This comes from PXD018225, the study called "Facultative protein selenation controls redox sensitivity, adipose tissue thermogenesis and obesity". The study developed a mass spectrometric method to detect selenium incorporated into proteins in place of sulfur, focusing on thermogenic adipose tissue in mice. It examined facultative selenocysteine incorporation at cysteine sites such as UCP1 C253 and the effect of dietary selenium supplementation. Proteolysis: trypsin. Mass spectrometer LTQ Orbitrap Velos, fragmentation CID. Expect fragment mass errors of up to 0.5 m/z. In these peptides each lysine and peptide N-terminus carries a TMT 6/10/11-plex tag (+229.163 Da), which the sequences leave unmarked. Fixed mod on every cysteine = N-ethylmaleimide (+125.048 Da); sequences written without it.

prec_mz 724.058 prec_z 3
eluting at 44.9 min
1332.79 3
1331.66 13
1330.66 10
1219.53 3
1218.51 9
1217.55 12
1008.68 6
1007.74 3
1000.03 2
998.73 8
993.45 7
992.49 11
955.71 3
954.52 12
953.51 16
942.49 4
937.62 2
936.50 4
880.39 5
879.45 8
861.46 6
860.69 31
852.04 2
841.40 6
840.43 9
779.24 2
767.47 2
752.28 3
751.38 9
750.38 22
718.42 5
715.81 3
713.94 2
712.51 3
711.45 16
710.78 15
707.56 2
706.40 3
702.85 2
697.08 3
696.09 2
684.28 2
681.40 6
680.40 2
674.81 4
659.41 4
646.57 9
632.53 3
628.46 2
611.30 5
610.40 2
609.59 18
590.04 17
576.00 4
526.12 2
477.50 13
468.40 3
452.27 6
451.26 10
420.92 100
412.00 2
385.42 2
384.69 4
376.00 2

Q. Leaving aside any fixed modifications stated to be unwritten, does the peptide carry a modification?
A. The answer is no.

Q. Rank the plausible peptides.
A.
- RQNPDIPQLEPSDYLR (0.99)

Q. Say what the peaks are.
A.
mz,ion
420.92,b5^2
451.26,y3
477.50,b6^2
590.04,b8^2
609.59,y10^2
611.30,b3-17
628.46,b3
646.57,b9^2
710.78,b10^2
750.38,y6
751.38,y6 isotope
840.43,b5
841.40,b5 isotope
860.69,b13^2
879.45,y7
880.39,y7 isotope
936.50,b6-17
937.62,b6-17 isotope
953.51,b6
954.52,b6 isotope
992.49,y8
993.45,y8 isotope
998.73,b15^2
1217.55,y10
1218.51,y10 isotope
1330.66,y11

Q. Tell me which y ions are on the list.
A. y3, y6, y7, y8, y10 and y11.

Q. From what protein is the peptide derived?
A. Peroxisomal bifunctional enzyme (Ehhadh, Q9DBM2), residues 679 to 694.

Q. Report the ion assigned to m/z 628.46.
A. It is b3 at m/z 628.46: the first 3 residues (RQN), charge 1+.

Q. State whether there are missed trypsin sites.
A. 1, C-terminal to R1.